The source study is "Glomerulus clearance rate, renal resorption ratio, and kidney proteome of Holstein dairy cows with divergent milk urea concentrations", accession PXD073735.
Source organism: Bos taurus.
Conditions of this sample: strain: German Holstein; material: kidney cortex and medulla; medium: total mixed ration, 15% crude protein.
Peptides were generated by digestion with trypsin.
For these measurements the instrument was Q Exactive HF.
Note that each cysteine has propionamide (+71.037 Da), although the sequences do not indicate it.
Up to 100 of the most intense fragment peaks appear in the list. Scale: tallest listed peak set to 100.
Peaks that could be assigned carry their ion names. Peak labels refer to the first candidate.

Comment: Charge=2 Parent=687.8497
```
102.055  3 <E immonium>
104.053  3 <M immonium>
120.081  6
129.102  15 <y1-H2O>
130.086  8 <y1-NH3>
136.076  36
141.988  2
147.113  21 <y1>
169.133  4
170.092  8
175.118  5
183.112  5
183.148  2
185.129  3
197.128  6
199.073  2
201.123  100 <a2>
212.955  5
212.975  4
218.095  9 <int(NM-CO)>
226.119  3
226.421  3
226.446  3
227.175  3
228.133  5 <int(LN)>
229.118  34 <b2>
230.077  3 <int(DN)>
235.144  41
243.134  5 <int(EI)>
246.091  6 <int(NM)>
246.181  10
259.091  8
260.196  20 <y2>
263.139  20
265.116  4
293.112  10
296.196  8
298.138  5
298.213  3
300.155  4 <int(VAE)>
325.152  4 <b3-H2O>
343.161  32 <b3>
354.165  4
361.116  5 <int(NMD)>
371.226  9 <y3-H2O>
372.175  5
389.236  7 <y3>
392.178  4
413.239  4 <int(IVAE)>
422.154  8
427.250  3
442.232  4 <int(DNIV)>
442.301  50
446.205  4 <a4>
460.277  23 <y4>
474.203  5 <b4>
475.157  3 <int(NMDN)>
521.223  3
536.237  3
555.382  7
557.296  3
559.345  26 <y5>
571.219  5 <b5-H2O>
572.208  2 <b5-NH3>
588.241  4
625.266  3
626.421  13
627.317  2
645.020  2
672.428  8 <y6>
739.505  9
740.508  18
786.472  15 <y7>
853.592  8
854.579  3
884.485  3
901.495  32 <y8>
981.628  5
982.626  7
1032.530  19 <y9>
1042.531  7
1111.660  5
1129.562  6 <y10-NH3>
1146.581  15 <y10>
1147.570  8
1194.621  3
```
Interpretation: DLNMDNIVAEIK (0.99)
Modifications: none | Molecular formula: C58H99N15O21S | Calculated monoisotopic mass: 1373.6861 Da | Precursor error: -0.9 ppm | Cleavages seen: 10 of 11 | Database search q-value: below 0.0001 | Observed mass: 1373.685 Da | Residues the ladder does not order: D1-L2
Likely also present: VYEELLAIPVVK, charge 2, m/z 686.91; its peaks: 246.181 -> y2, 263.139 -> b2, 442.301 -> y4, 521.223 -> b4, 555.382 -> y5, 626.421 -> y6, 739.505 -> y7, 981.628 -> y9